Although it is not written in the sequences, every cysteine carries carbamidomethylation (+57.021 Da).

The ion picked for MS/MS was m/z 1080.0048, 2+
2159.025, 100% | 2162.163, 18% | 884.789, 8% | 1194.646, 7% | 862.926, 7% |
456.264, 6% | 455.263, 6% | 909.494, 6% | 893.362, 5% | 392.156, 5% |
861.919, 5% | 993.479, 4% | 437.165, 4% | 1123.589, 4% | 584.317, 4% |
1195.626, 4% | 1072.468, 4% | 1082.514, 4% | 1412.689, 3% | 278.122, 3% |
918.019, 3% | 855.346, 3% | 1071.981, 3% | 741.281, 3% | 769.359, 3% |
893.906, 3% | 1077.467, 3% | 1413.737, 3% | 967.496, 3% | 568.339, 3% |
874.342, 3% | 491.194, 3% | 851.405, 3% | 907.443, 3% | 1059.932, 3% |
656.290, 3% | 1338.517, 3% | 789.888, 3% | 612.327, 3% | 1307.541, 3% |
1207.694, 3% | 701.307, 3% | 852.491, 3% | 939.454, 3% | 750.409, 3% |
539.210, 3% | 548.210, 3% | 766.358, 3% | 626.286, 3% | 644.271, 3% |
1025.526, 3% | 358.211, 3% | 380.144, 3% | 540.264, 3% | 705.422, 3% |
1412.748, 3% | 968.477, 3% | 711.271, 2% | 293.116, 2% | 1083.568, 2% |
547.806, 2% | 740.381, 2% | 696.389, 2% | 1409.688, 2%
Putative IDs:
1. GSYEFYSMAVDGFHIPNPK (90%)
PTMs: none
Bonds covered: 9 of 18
Taxon: Mus musculus
Precursor neutral mass: 2157.995 Da
Marked peaks:
  358.211 y3
  455.263 y4
  568.339 y5
  909.494 y8
  1123.589 y10
  1194.646 y11
  1412.689 y13
  861.919 y15++
  437.165 b4
  1307.541 b12

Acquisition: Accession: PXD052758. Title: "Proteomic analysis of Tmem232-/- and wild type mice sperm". organism=Mus musculus. The sample: material: sperm from caudal epididymis; time: 8 weeks old; multiplexed genotypes: Tmem232 knockout and wild type. Digestion was done with trypsin. MS instrument: timsTOF Pro. Fragments with a clear isotope pattern were recalculated as singly charged ions.